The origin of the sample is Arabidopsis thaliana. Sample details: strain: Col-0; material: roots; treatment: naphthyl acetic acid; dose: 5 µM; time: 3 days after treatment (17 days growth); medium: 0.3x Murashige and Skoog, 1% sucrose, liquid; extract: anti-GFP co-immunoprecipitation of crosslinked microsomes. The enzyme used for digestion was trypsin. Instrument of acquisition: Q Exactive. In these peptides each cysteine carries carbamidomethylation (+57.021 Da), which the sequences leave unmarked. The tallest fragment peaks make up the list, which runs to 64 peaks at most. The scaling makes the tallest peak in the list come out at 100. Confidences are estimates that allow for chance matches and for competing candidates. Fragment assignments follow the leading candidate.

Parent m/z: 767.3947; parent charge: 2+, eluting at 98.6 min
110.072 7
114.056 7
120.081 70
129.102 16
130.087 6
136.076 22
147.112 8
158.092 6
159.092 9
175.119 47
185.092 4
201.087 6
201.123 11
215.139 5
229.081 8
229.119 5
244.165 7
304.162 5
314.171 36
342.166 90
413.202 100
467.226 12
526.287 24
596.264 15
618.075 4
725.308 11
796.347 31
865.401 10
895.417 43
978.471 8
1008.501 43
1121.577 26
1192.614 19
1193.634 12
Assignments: {"b1": 114.056, "immonium Y": 136.076, "y1-17": 158.092, "y1": 175.119, "a2": 201.087, "int. DI-28": 201.123, "b2": 229.081, "int. DI": 229.119, "y2": 304.162, "a3": 314.171, "b3": 342.166, "b4": 413.202, "y3": 467.226, "b5": 526.287, "y4": 596.264, "y5": 725.308, "y6": 796.347, "y7": 895.417, "y8": 1008.501, "y9": 1121.577, "y10": 1192.614}
Likeliest peptide: (ac)-ADIAILVAEEYER (99%)
Calculated monoisotopic mass: 1532.7722 Da; Mass error: +1.7 ppm; Share of listed intensity explained: 77%; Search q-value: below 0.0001; Source protein: Uncharacterized protein (At5g65207, A0A178U974); Protein's organism: Arabidopsis thaliana; Precursor neutral mass: 1532.775 Da; Residues whose order the peaks leave open: none